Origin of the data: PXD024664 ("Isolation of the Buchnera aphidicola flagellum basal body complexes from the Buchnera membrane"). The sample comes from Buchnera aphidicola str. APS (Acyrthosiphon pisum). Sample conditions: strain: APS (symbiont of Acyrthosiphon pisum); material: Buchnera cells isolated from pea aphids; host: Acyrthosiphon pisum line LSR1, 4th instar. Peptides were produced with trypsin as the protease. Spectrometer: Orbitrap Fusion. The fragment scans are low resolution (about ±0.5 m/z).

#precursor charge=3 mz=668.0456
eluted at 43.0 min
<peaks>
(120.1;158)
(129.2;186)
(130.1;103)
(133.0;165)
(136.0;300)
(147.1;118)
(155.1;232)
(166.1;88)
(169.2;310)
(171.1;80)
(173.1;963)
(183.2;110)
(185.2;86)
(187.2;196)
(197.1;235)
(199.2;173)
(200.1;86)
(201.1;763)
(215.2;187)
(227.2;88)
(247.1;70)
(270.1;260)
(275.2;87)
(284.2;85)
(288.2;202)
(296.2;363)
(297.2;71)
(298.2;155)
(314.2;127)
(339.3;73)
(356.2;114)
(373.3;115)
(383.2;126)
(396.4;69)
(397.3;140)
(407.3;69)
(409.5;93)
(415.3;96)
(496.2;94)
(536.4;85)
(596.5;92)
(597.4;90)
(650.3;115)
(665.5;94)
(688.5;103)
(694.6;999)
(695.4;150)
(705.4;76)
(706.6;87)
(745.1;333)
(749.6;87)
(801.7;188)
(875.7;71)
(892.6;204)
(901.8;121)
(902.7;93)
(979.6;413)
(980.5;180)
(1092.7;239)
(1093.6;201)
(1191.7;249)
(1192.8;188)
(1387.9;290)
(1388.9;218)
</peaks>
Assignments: 147.1 is y1; 275.2 is y2; 536.4 is y4; 665.5 is y5; 892.6 is y7; 979.6 is y8; 1092.7 is y9; 1191.7 is y10; 596.5 is y10++; 1387.9 is y12; 694.6 is y12++; 745.1 is y13++; 801.7 is y14++; 901.8 is y16++; 201.1 is b2; 288.2 is b3; 129.2 is y1-H2O; 875.7 is y7-NH3; 183.2 is b2-H2O; 270.1 is b3-H2O; 383.2 is b4-H2O; 496.2 is b5-H2O; 173.1 is a2; 373.3 is a4; 120.1 is Imm-F; 980.5 is y8 isotope; 1093.6 is y9 isotope; 1192.8 is y10 isotope; 1388.9 is y12 isotope
Assignment: AESILTPVVISNIENFKK
Reliability: 99%
Mods: none
Matched intensity: 61%
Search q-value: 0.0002
Protein match: PTS system glucose-specific EIIA component (crr, Q9WXI7)
Residues: 124-141
Order not shown by the fragments: A1-E2, P7-V8, N12-I13, N15-F16